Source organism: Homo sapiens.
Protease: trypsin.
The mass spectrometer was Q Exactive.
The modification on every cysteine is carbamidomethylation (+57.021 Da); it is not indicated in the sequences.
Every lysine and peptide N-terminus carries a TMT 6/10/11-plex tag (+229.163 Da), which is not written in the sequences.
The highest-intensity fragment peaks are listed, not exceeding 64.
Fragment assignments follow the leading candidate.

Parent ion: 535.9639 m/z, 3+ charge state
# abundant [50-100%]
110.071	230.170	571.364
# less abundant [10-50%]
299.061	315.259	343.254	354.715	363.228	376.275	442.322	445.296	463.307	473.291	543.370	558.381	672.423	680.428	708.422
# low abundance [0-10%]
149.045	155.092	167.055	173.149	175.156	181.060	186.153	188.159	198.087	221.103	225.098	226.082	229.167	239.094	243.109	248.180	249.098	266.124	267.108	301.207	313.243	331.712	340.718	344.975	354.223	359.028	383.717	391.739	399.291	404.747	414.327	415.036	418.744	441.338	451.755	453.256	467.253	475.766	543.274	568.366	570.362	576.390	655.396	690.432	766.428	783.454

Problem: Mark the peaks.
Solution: Imm-H = 110.071, whole tag = 230.170, internal-QN = 243.109, internal-EH-H2O = 249.098, internal-HQ = 266.124, internal-EH = 267.108, a1 = 315.259, b1 = 343.254, b4++ = 354.715, y1 = 376.275, a2 = 414.327, b5++ = 418.744, b2 = 442.322, y2-H3PO4 = 445.296, b6-NH3++ = 467.253, b6++ = 475.766, y2 = 543.274, a3 = 543.370, y3-H3PO4 = 558.381, b3 = 571.364, y4-H3PO4 = 672.423, a4 = 680.428, b4 = 708.422

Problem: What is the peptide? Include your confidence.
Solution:
#1 IVEHQNLS(ph)K | 99%